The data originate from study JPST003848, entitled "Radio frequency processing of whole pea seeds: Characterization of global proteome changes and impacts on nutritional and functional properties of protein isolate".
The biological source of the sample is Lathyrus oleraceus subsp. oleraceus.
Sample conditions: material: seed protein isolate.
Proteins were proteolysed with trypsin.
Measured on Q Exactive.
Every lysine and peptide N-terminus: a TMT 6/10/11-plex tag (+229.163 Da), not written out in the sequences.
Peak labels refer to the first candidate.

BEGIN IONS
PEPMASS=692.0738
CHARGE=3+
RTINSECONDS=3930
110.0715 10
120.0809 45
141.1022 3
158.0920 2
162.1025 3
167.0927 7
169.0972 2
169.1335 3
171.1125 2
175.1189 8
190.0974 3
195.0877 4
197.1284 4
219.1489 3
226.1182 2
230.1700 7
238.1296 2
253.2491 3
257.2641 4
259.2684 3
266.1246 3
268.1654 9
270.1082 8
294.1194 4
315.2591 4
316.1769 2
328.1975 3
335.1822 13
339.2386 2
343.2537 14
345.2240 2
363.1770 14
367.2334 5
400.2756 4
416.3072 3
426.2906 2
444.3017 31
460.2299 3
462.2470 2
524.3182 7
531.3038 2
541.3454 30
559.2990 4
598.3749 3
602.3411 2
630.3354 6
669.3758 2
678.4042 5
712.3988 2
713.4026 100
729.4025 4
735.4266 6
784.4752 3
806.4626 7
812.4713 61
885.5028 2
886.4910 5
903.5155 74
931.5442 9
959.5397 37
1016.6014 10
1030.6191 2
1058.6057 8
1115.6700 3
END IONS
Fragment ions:
175.1189 → y1 +R
345.2240 → y3 +AV
678.4042 → y6 +HPV
735.4266 → y7 +G
806.4626 → y8 +A
903.5155 → y9 +P
1016.6014 → y10 +I
1115.6700 → y11 +V
343.2537 → b1 +L
444.3017 → b2 +T
598.3749 → b4 +PG
713.4026 → b5 +D
812.4713 → b6 +V
959.5397 → b7 +F
1058.6057 → b8 +V
158.0920 → y1-NH3
328.1975 → y3-NH3
524.3182 → y5-NH3
886.4910 → y9-NH3
426.2906 → b2-H2O
315.2591 → a1
416.3072 → a2
784.4752 → a6
931.5442 → a7
1030.6191 → a8
141.1022 → internal PA-CO
167.0927 → internal GH-CO
169.0972 → internal PA
169.1335 → internal PV-CO
171.1125 → internal VA
195.0877 → internal GH
197.1284 → internal PV
226.1182 → internal PAG
266.1246 → internal AGH
268.1654 → internal PVA
270.1082 → internal PGD
363.1770 → internal PAGH
367.2334 → internal PVAV
460.2299 → internal PAGHP
559.2990 → internal PAGHPV
110.0715 → immonium H
120.0809 → immonium F
230.1700 → intact tag
Best candidate: LTPGDVFVIPAGHPVAVR
Reliability: 0.98
Mods: only the fixed ones
Formula: C94[13C]4H157N24[15N]O24
Calculated mass: 2073.1938 Da
Error: +2.8 ppm
Matched intensity: 85%
Bonds covered: 13 of 17
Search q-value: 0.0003
Neutral mass: 2073.200 Da